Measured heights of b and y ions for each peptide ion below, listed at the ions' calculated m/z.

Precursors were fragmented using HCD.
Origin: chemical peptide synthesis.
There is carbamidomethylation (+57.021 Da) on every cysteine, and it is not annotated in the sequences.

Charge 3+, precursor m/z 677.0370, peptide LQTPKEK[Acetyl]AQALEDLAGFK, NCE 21
147.113 1 y1
242.150 30 b2
343.198 14 b3
351.203 3 y3
422.240 2 y4
434.250 1 b7++
446.742 3 y8++
469.769 4 b8++
482.261 1 y9++
533.798 12 b9++
535.324 2 y5
546.290 5 y10++
569.317 23 b10++
581.809 1 y11++
625.859 8 b11++
650.351 7 y6
690.380 4 b12++
697.388 2 b6
747.894 2 b13++
779.393 20 y7
795.430 6 y14++
839.954 1 b15++
843.957 46 y15++
867.493 1 b7
892.477 19 y8
894.481 100 y16++
938.531 5 b8
941.999 1 b17++
958.510 3 y17++
963.515 18 y9
1066.589 1 b9
1091.573 4 y10
1137.626 2 b10
1162.610 1 y11

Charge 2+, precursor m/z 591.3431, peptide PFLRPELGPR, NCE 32
175.119 44 y1
245.128 50 b2
272.172 6 y2
329.193 9 y3
358.213 14 b3
412.741 8 y7++
442.277 87 y4
469.283 16 y8++
514.314 34 b4
542.817 13 y9++
571.320 4 y5
611.366 6 b5
668.373 100 y6
740.409 67 b6
853.493 15 b7
910.515 33 b8
1007.567 11 b9

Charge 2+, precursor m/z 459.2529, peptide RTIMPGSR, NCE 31
175.119 87 y1
258.156 4 b2
262.151 3 y2
319.172 3 y3
371.240 17 b3
416.225 43 y4
502.281 87 b4
547.266 26 y5
599.333 3 b5
656.355 38 b6
660.350 44 y6
743.387 43 b7
761.397 100 y7

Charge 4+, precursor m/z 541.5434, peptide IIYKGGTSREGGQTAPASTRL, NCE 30
132.102 2 y1
227.175 13 b2
322.690 54 y6++
358.208 1 y7++
389.251 2 y3
390.239 2 b3
449.905 3 b13+++
476.283 14 y4
477.583 13 y14+++
483.588 2 b14+++
530.273 1 y16+++
547.320 16 y5
591.978 3 y18+++
592.308 3 b18+++
610.325 4 b12++
644.373 100 y6
674.354 24 b13++
684.027 2 y20+++
715.410 2 y7
715.871 25 y14++
724.878 23 b14++
760.397 8 b15++
823.416 6 y17++
887.464 1 y18++

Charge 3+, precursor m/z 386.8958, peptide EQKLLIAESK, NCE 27
147.113 12 y1
217.616 5 y4++
234.145 71 y2
258.108 2 b2
274.158 7 y5++
363.187 15 y3
386.203 3 b3
434.225 100 y4
451.289 2 y8++
463.271 18 b8++
499.287 9 b4
547.309 37 y5
612.372 7 b5
660.393 4 y6
773.477 1 y7

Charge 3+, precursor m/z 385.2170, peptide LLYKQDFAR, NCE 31
175.119 14 y1
227.175 5 b2
246.156 8 y2
382.706 26 y6++
393.224 38 y3
464.238 12 y7++
508.251 30 y4
520.780 3 y8++
636.310 100 y5
764.405 35 y6
927.468 7 y7

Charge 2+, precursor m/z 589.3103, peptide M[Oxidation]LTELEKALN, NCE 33
133.061 58 y1
246.145 16 y2
261.127 100 b2
317.182 3 y3
362.174 24 b3
431.223 2 b7++
445.277 26 y4
466.742 9 b8++
491.217 10 b4
574.320 29 y5
604.301 6 b5
687.404 29 y6
733.344 6 b6
816.446 24 y7
861.439 4 b7
917.494 52 y8
932.476 20 b8
1030.578 5 y9
1045.560 7 b9

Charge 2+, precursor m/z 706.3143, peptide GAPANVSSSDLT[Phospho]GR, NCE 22
226.119 2 b3
232.140 2 y2
297.156 4 b4
411.199 4 b5
413.154 2 y3
510.267 11 b6
597.299 2 b7
641.265 2 y5
642.285 100 y12++
728.297 3 y6
815.329 6 y7
902.362 28 y8
999.474 1 b11
1001.430 7 y9
1115.473 8 y10
1186.510 2 y11

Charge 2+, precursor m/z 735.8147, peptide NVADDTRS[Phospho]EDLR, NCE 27
175.119 7 y1
214.119 6 b2
285.156 5 b3
288.203 100 y2
403.230 5 y3
478.714 9 y7++
532.273 5 y4
536.227 8 y8++
629.259 10 y10++
678.793 10 y11++
956.420 5 y7
1183.426 42 b10
1296.510 4 b11

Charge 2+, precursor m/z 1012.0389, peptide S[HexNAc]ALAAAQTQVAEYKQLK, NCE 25
516.350 38 y4
679.414 58 y5
703.886 32 y12++
739.404 31 y13++
774.923 81 y14++
808.456 19 y6
831.465 100 y15++
879.493 65 y7
1106.620 64 y9
1207.668 96 y10
1335.727 65 y11
1406.764 73 y12
1477.801 28 y13

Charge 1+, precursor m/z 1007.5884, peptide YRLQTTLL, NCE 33
320.172 100 b2
433.256 70 b3
561.314 41 b4
662.362 27 b5
763.410 36 b6
844.525 11 y7
876.494 89 b7

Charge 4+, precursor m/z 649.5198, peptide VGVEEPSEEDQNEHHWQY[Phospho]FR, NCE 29
157.097 31 b2
175.119 4 y1
256.166 8 b3
385.208 5 b4
508.711 5 y6++
514.251 8 b5
565.217 2 y3
577.240 6 y7++
633.248 2 y13+++
662.259 7 y14+++
693.276 2 y4
694.609 100 y15+++
698.783 6 y9++
762.812 6 y10++
820.326 13 y11++
827.378 3 b8
832.668 2 y19+++
879.355 7 y5
884.847 19 y12++
949.368 9 y13++
992.884 29 y14++
1016.414 5 y6
1041.411 58 y15++
1153.473 2 y7
1170.453 2 y17++

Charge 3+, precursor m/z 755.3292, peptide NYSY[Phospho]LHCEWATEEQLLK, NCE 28
147.113 11 y1
260.197 10 y2
278.114 19 b2
373.281 4 y3
501.340 3 y4
630.382 9 y5
759.425 9 y6
772.364 9 y12++
828.906 8 y13++
860.472 27 y7
931.509 16 y8
950.421 19 y14++
993.937 100 y15++
1075.469 4 y16++
1117.589 9 y9
1246.631 7 y10
1406.662 10 y11